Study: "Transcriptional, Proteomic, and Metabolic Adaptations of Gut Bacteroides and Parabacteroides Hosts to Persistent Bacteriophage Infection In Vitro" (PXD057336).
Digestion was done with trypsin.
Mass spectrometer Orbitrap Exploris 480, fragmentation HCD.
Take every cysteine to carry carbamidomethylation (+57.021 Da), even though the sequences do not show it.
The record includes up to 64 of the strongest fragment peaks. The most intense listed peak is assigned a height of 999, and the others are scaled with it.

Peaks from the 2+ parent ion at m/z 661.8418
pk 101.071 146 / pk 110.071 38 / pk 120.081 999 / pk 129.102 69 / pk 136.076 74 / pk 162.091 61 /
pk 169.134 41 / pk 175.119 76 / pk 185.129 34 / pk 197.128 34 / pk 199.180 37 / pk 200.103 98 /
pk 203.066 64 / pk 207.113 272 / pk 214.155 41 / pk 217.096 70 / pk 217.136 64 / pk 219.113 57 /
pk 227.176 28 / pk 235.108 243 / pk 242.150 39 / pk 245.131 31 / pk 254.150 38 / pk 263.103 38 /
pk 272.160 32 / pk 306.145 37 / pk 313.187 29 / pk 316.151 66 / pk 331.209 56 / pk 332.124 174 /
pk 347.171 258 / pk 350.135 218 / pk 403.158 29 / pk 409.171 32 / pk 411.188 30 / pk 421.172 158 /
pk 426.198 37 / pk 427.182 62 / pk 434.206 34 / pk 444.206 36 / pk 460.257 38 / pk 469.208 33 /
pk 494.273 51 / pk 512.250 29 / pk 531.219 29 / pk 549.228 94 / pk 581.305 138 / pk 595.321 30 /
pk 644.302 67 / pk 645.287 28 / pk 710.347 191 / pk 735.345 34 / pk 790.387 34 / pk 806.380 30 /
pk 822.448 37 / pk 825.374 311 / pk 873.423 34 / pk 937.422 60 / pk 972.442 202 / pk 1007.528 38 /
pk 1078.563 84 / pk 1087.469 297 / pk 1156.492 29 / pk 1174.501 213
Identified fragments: imm Y 136.076, y1 175.119, a2 217.136, b2 245.131, y5 595.321, y7 822.448, y9 1007.528, y10 1078.563
Hits:
* IMANANILYGSR (fairly confident, 90%)
Chemical formula: C57H95N17O17S
Mass error: -9.2 ppm
Explained intensity: 7%
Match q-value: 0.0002
Looks chimeric with: FSDFDESYGVR, 2+, precursor 661.29. Ions: b2 235.108, y3 331.209, b3 350.135, y4 494.273, y5 581.305, y6 710.347, y7 825.374, y8 972.442, y9 1087.469, y10 1174.501